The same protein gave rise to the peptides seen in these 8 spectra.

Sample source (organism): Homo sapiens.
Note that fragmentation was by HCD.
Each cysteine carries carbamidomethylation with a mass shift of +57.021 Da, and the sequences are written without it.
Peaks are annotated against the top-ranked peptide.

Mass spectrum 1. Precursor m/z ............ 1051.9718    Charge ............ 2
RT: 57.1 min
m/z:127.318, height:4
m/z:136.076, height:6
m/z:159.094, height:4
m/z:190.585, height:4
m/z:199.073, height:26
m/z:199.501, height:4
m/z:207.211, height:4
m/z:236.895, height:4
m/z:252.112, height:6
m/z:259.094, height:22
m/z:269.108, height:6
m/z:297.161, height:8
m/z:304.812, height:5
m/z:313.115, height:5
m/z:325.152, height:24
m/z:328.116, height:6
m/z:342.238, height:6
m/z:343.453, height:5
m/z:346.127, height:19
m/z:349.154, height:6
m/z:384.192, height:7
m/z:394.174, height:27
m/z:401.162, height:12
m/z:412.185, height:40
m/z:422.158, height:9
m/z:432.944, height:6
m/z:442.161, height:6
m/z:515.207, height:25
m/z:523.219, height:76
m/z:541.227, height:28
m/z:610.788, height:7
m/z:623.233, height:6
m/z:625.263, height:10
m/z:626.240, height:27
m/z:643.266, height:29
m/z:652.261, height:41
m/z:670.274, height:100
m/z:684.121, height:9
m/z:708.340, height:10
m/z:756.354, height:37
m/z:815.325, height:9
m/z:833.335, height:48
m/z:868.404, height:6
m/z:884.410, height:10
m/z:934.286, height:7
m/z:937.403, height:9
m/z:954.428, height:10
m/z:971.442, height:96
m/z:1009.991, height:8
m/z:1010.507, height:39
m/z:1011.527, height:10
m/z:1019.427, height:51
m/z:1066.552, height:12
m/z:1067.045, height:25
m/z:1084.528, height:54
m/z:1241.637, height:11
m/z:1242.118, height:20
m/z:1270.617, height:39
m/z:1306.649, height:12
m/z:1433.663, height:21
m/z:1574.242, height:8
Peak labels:
* 136.08 = imm Y
* 159.09 = imm W
* 252.11 = internal NH
* 259.09 = internal EE
* 269.11 = internal HM
* 325.15 = b4
* 328.12 = internal SEE-18
* 346.13 = internal SEE
* 384.19 = a5
* 394.17 = b5-18
* 401.16 = y3
* 412.19 = b5
* 422.16 = internal EEY
* 515.21 = y4
* 523.22 = b6-18
* 541.23 = b6
* 626.24 = y5-17
* 643.27 = y5
* 652.26 = b7-18
* 670.27 = b7
* 708.34 = y11-18^2+
* 756.35 = y6
* 815.33 = b8-18
* 833.34 = b8
* 884.41 = y7
* 971.44 = y8
* 1019.43 = b9
* 1084.53 = y9
* 1270.62 = y10
* 1433.66 = y11
Putative peptide: (pyro)-QVGGSEEYWLSQIQNHMN
Estimated confidence: very high

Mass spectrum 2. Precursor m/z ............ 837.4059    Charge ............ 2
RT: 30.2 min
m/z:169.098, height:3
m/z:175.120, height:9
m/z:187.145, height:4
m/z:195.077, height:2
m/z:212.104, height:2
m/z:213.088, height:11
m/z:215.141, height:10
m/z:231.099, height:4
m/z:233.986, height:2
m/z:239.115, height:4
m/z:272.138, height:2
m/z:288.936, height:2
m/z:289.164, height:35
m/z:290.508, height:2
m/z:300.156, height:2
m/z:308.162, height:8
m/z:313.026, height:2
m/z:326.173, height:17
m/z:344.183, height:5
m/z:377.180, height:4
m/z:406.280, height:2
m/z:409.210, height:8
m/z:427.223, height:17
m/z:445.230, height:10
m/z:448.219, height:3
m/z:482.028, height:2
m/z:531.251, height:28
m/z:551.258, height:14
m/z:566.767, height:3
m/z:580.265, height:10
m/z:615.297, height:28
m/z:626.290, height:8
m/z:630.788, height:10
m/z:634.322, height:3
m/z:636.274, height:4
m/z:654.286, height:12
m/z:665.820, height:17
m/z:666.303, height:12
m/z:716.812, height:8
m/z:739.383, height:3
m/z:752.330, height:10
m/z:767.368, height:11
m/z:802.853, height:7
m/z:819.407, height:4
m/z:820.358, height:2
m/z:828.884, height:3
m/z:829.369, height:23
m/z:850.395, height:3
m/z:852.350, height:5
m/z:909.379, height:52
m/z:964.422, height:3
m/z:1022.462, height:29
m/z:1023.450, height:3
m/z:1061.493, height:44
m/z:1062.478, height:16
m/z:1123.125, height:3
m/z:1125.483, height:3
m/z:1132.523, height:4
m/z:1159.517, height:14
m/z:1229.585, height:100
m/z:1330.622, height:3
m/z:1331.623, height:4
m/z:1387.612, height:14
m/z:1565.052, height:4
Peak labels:
* 169.10 = internal PA
* 175.12 = y1
* 187.15 = internal TL-28
* 212.10 = internal PN
* 213.09 = b2-18
* 215.14 = internal TL
* 231.10 = b2
* 272.14 = y2-18
* 326.17 = b3-18
* 344.18 = b3
* 377.18 = y3
* 427.22 = b4-18
* 445.23 = b4
* 448.22 = y4
* 531.25 = y10^2+
* 566.77 = y11^2+
* 615.30 = y12^2+
* 634.32 = y6
* 665.82 = y13^2+
* 828.88 = parent-17^2+
* 850.40 = y8
* 964.42 = y9
* 1061.49 = y10
* 1132.52 = y11
* 1229.59 = y12
* 1330.62 = y13
* 1331.62 = y13 M+1
Putative peptide: ETLTPAPNSESVASDR
Estimated confidence: very high

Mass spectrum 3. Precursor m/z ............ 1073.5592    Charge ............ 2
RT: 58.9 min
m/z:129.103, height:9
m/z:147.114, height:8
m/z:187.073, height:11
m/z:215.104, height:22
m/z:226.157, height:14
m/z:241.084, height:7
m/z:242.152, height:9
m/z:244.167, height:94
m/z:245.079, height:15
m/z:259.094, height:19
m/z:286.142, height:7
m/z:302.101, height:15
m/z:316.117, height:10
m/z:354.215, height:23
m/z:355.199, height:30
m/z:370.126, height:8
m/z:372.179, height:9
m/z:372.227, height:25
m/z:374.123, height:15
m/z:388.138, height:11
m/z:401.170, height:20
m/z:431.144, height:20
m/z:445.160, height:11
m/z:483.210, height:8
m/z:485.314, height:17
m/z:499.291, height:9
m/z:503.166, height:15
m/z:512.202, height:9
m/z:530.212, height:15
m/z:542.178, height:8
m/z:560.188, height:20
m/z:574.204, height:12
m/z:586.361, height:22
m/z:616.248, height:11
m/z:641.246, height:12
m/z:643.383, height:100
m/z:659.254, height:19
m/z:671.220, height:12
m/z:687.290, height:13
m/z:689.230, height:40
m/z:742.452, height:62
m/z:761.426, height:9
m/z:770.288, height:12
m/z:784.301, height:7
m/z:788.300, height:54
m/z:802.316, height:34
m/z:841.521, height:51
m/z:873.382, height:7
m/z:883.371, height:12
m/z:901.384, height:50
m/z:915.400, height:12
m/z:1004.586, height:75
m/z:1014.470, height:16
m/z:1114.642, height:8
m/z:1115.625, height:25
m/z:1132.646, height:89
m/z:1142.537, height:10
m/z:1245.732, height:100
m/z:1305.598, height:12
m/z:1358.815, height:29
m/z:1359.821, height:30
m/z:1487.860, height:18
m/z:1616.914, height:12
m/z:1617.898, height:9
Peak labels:
* 129.10 = y1-18
* 147.11 = y1
* 187.07 = internal DA
* 215.10 = b2
* 226.16 = y2-18
* 241.08 = internal EE-18
* 242.15 = internal IQ
* 244.17 = y2
* 245.08 = internal DE
* 259.09 = internal EE
* 286.14 = b3
* 302.10 = internal DAD
* 316.12 = internal ADE
* 354.22 = y3-18
* 355.20 = y3-17
* 370.13 = internal EEE-18
* 372.18 = internal EEI
* 372.23 = y3
* 374.12 = internal DEE
* 388.14 = internal EEE
* 401.17 = b4
* 431.14 = internal DADE
* 445.16 = internal ADEE
* 485.31 = y4
* 503.17 = internal DEEE
* 512.20 = b5-18
* 530.21 = b5
* 586.36 = y5
* 641.25 = b6-18
* 643.38 = y6
* 659.25 = b6
* 742.45 = y7
* 770.29 = b7-18
* 788.30 = b7
* 841.52 = y8
* 883.37 = b8-18
* 901.38 = b8
* 1004.59 = y9
* 1014.47 = b9
* 1114.64 = y10-18
* 1115.63 = y10-17
* 1132.65 = y10
* 1142.54 = b10
* 1245.73 = y11
* 1305.60 = b11
* 1358.82 = y12
* 1359.82 = y12 M+1
* 1487.86 = y13
* 1616.91 = y14
Putative peptide: VDADEEEIIQYVVGTLQPK
Estimated confidence: very high

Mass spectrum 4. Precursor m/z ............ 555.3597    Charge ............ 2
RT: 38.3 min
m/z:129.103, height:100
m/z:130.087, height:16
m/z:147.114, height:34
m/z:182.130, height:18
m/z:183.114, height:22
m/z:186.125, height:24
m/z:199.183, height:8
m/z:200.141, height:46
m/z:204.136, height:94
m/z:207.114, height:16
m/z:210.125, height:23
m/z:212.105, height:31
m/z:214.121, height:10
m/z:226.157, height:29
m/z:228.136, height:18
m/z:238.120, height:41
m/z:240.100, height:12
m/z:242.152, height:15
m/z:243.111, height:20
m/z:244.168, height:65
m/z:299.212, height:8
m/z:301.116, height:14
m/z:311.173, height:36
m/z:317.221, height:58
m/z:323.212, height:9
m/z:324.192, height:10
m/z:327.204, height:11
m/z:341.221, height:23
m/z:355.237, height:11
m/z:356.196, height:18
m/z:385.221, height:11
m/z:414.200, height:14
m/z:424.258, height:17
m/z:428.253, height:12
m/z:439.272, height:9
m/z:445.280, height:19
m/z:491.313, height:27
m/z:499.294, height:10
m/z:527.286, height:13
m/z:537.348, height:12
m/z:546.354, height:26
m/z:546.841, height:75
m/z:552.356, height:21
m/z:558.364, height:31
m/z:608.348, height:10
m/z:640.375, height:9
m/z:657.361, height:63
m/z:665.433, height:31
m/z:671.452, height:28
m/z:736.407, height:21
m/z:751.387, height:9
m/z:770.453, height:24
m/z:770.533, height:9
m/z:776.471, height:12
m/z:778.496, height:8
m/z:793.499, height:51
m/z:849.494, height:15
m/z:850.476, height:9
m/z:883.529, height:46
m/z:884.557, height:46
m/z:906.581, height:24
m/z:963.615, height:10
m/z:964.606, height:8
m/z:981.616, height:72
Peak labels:
* 129.10 = y1-18
* 130.09 = y1-17
* 147.11 = y1
* 186.13 = y2-18
* 204.14 = y2
* 212.11 = internal PN
* 214.12 = internal NV
* 226.16 = b2
* 242.15 = internal LQ
* 299.21 = y3-18
* 311.17 = internal PNV
* 317.22 = y3
* 327.20 = internal NVI
* 355.24 = internal ILQ
* 424.26 = internal PNVI
* 428.25 = y4-17
* 439.27 = b4
* 445.28 = y4
* 491.31 = y9^2+
* 546.35 = parent-18^2+
* 546.84 = parent-17^2+
* 552.36 = b5
* 558.36 = y5
* 665.43 = b6
* 671.45 = y6
* 776.47 = b7-17
* 793.50 = b7
* 884.56 = y8
* 906.58 = b8
* 963.62 = b9
* 981.62 = y9
Putative peptide: KPNVILQIGK
Estimated confidence: very high

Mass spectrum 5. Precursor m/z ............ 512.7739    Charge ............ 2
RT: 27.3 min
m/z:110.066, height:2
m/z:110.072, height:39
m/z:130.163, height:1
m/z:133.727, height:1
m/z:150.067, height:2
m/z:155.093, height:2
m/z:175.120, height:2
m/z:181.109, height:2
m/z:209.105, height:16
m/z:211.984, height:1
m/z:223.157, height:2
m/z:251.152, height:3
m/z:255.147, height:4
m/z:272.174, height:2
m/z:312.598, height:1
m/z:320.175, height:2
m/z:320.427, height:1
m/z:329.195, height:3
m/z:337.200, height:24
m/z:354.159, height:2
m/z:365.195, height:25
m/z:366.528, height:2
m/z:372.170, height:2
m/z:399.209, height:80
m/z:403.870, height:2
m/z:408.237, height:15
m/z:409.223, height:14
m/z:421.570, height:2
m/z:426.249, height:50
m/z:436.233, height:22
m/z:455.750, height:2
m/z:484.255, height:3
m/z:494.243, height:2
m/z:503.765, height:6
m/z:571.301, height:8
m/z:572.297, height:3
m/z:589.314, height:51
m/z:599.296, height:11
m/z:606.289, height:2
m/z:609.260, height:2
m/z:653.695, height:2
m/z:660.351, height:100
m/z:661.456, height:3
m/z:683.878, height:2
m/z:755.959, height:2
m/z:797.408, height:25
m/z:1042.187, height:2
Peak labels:
* 110.07 = imm H
* 175.12 = y1
* 181.11 = internal HA-28
* 209.11 = internal HA
* 223.16 = internal LH-28
* 251.15 = internal LH
* 255.15 = y2-17
* 272.17 = y2
* 329.20 = y3
* 337.20 = a4
* 365.20 = b4
* 372.17 = internal HAY
* 399.21 = y7^2+
* 408.24 = y4-18
* 409.22 = y4-17
* 426.25 = y4
* 436.23 = b5
* 455.75 = y8^2+
* 503.77 = parent-18^2+
* 571.30 = a6
* 589.31 = y5
* 599.30 = b6
* 660.35 = y6
* 797.41 = y7
Putative peptide: GGLHAYPGPR
Estimated confidence: very high

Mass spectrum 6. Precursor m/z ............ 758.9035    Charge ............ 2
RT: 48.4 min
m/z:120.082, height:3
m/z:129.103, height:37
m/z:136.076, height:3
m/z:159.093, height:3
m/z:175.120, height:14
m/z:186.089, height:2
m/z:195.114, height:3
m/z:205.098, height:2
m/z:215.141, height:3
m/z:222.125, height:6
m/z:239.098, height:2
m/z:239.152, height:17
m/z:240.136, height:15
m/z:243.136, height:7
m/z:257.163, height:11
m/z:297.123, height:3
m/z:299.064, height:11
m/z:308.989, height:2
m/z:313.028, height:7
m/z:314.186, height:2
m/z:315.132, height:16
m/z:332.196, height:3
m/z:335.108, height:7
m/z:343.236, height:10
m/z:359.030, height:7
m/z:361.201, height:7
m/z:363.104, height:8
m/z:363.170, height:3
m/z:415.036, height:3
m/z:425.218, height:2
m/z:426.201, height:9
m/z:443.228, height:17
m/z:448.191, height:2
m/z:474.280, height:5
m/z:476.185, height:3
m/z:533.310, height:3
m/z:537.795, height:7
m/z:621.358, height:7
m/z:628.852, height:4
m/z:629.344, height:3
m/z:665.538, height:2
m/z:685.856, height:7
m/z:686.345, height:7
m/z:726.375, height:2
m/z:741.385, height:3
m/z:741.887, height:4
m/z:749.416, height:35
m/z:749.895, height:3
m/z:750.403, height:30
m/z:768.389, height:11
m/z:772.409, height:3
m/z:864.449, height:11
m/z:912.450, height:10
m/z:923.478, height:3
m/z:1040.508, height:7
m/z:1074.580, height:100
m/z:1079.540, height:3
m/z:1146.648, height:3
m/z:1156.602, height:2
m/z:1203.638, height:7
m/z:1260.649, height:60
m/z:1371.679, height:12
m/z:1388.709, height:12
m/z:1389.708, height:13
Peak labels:
* 120.08 = imm F
* 159.09 = imm W
* 175.12 = y1
* 186.09 = internal QG
* 239.15 = b2-18
* 240.14 = b2-17
* 257.16 = b2
* 297.12 = internal QGE-18
* 314.19 = b3
* 315.13 = internal QGE
* 361.20 = y2
* 425.22 = b4-18
* 426.20 = b4-17
* 443.23 = b4
* 474.28 = y3
* 537.80 = y8^2+
* 621.36 = y4
* 685.86 = y11-18^2+
* 686.35 = y11-17^2+
* 749.42 = y5
* 749.90 = parent-18^2+
* 768.39 = b7
* 864.45 = y6
* 1074.58 = y8
* 1156.60 = b10
* 1203.64 = y9
* 1260.65 = y10
* 1371.68 = y11-17
* 1388.71 = y11
* 1389.71 = y11 M+1
Putative peptide: KQGEPLDQFLWR
Estimated confidence: very high

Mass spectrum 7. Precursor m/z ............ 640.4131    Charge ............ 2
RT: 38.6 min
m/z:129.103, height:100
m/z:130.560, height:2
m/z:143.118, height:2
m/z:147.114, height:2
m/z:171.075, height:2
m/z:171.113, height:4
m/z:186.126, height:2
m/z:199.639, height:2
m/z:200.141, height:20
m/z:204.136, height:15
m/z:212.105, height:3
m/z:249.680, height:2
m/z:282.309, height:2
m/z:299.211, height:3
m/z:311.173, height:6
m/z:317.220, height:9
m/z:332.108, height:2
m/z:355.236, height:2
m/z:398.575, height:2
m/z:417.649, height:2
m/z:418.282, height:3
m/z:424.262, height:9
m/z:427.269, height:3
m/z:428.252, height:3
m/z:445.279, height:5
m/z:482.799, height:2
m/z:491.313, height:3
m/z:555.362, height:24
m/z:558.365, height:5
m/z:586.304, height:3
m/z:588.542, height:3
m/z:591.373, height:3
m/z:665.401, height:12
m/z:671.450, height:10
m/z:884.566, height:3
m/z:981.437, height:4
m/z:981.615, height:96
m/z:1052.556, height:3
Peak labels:
* 129.10 = y1-18
* 143.12 = a2
* 147.11 = y1
* 171.11 = b2
* 186.13 = y2-18
* 200.14 = internal AK
* 204.14 = y2
* 212.11 = internal PN
* 299.21 = b3
* 311.17 = internal PNV
* 317.22 = y3
* 355.24 = internal ILQ
* 418.28 = b8^2+
* 424.26 = internal PNVI
* 427.27 = y4-18
* 428.25 = y4-17
* 445.28 = y4
* 482.80 = y9-17^2+
* 491.31 = y9^2+
* 555.36 = y10^2+
* 558.37 = y5
* 591.37 = b6-18
* 665.40 = internal PNVILQ
* 671.45 = y6
* 884.57 = y8
* 981.62 = y9
Putative peptide: VAKPNVILQIGK
Estimated confidence: very high

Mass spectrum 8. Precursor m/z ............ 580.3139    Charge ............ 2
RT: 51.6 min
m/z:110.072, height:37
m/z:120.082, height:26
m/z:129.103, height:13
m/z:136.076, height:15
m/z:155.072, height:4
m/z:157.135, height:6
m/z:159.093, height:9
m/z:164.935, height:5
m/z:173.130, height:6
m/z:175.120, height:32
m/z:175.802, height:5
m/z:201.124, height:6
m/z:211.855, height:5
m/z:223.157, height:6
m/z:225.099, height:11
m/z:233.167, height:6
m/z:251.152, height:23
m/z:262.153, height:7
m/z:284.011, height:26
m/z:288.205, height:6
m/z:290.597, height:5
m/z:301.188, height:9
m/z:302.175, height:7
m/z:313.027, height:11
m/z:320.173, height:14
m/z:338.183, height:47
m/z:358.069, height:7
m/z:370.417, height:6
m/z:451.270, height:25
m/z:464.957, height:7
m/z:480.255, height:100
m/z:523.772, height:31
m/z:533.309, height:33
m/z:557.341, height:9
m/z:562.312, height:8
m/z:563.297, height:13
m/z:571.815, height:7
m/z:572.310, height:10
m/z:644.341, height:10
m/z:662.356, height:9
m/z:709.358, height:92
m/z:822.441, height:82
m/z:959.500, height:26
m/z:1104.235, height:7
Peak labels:
* 110.07 = imm H
* 136.08 = imm Y
* 173.13 = a2
* 175.12 = y1
* 201.12 = b2
* 223.16 = internal HL-28
* 225.10 = internal SH
* 251.15 = internal HL
* 288.21 = y2
* 320.17 = b3-18
* 338.18 = b3
* 451.27 = b4
* 480.26 = y7^2+
* 523.77 = y8^2+
* 709.36 = b6
* 822.44 = y6
* 959.50 = y7
Putative peptide: LSHLEEYLR
Estimated confidence: very high

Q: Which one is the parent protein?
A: Activity-regulated cytoskeleton-associated protein (ARC, Q7LC44).

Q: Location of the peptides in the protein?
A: GGLHAYPGPR (9-18), VAKPNVILQIGK (22-33), KPNVILQIGK (24-33), LSHLEEYLR (221-229), QVGGSEEYWLSQIQNHMN (230-247), KQGEPLDQFLWR (293-304), VDADEEEIIQYVVGTLQPK (314-332), ETLTPAPNSESVASDR (377-392).

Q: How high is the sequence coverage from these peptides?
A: Residues covered: 96; residues in the protein: 396; coverage: 24%.